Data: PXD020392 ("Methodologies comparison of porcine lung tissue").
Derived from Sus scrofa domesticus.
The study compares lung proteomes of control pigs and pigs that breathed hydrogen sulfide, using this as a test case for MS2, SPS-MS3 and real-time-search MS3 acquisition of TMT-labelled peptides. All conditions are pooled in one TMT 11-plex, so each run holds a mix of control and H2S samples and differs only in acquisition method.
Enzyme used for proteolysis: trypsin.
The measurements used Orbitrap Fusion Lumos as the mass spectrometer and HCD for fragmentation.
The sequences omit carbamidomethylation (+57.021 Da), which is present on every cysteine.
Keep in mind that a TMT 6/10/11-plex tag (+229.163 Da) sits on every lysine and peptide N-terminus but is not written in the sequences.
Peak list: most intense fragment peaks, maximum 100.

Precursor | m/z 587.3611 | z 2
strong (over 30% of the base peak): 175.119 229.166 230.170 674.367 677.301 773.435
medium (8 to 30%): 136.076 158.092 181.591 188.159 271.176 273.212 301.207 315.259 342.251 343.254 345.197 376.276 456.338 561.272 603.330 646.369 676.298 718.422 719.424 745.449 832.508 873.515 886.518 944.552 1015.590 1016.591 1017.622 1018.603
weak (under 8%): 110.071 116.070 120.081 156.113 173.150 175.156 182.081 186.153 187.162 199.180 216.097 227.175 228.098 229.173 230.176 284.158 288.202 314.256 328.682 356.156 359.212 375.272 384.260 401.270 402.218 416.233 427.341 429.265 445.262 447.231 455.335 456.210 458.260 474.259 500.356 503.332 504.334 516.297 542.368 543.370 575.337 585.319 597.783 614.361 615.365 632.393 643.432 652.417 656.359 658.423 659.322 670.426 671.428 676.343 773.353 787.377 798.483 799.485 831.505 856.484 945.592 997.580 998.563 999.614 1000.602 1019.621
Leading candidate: AQSSAVLLR
Chance of being right: 99%
Elemental formula: C48[13C]4H93N14[15N]O15
Calculated mass: 1172.7080 Da
Precursor error: -0.3 ppm
Matched intensity: 43%
Observed mass: 1172.708 Da
Order not fixed by the main ion series: none
Peak assignments: y1-NH3 = 158.092; y1 = 175.119; intact tag = 230.170; y2-NH3 = 271.176; a1 = 273.212; y2 = 288.202; b1 = 301.207; y3-NH3 = 384.260; a2 = 401.270; b2 = 429.265; y4 = 500.356; b3 = 516.297; a4 = 575.337; b4-H2O = 585.319; b4 = 603.330; a5 = 646.369; b5-H2O = 656.359; y6 = 658.423; b5 = 674.367; y7 = 745.449; b6 = 773.435; y8-NH3 = 856.484; y8 = 873.515; b7 = 886.518